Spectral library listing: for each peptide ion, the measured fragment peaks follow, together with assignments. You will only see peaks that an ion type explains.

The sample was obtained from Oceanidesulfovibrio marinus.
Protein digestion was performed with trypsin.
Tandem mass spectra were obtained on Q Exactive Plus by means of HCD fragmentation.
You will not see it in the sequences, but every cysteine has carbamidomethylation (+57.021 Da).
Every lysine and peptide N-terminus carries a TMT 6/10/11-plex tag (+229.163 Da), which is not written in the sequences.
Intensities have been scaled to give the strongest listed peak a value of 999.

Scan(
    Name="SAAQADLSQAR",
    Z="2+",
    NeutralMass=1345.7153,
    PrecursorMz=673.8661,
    msms=[(101.071,53,"Imm-Q"),(112.087,36,"Imm-R-NH3"),(157.108,35,"y1-H2O"),(158.092,74,"y1-NH3"),(175.119,476,"y1"),(216.097,52,"internal SQ"),(229.129,122,"y2-NH3"),(230.170,417,"cleaved tag"),(246.156,55,"y2"),(287.134,26,"internal SQA"),(289.207,76,"a1"),(317.201,235,"b1"),(357.187,41,"y3-NH3"),(360.243,62,"a2"),(388.238,193,"b2"),(431.280,33,"a3"),(444.218,52,"y4-NH3"),(459.275,190,"b3"),(461.245,50,"y4"),(574.330,999,"y5"),(587.334,163,"b4"),(658.371,100,"b5"),(664.858,293,"parent-H2O²⁺"),(689.356,39,"y6"),(760.392,95,"y7"),(773.397,863,"b6"),(886.481,158,"b7"),(888.455,57,"y8"),(955.507,42,"b8-H2O"),(959.489,131,"y9"),(973.513,93,"b8"),(1030.525,136,"y10"),(1083.559,29,"b9-H2O"),(1101.570,56,"b9"),(1172.598,72,"b10")]
)
Posterior probability: 0.99

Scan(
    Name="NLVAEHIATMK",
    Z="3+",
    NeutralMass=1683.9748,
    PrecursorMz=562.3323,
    msms=[(102.055,41,"Imm-E"),(110.071,999,"Imm-H"),(157.133,17,"internal IA-CO"),(185.128,13,"internal IA"),(201.087,16,"internal AE"),(223.155,41,"internal HI-CO"),(230.170,156,"cleaved tag"),(249.097,16,"internal EH-H2O"),(251.151,34,"internal HI"),(267.108,32,"internal EH"),(338.145,18,"internal AEH"),(344.212,22,"b1"),(376.275,215,"y1"),(438.250,26,"b6-H2O²⁺"),(447.255,906,"b6²⁺"),(457.297,64,"b2"),(503.797,115,"b7²⁺"),(507.316,159,"y2"),(539.314,62,"b8²⁺"),(556.326,17,"parent-H2O³⁺"),(556.367,109,"b3"),(580.833,47,"b9-H2O²⁺"),(608.363,292,"y3"),(627.402,162,"b4"),(661.391,45,"y4-H2O"),(679.400,669,"y4"),(728.452,45,"a5"),(756.444,658,"b5"),(792.484,159,"y5"),(893.505,69,"b6")]
)
Posterior probability: 0.99

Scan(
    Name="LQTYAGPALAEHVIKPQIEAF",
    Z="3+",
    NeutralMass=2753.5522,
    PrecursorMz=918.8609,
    msms=[(110.071,985,"Imm-H"),(120.081,414,"Imm-F"),(136.076,299,"Imm-Y"),(166.086,227,"y1"),(226.118,264,"internal AGP"),(230.170,516,"cleaved tag"),(339.202,155,"internal PQI"),(343.254,173,"b1"),(468.245,178,"internal PQIE"),(539.281,178,"internal PQIEA"),(704.361,563,"y6"),(705.917,237,"y10²⁺"),(735.422,120,"b4"),(741.400,999,"b12²⁺"),(790.935,600,"b13²⁺"),(806.460,301,"b5"),(847.477,222,"b14²⁺"),(863.483,338,"b6"),(1026.106,724,"b15²⁺"),(1031.571,332,"b8"),(1061.618,381,"y7"),(1144.659,120,"b9"),(1174.703,600,"y8"),(1215.689,168,"b10"),(1273.772,246,"y9"),(1344.735,500,"b11")]
)
Posterior probability: 0.99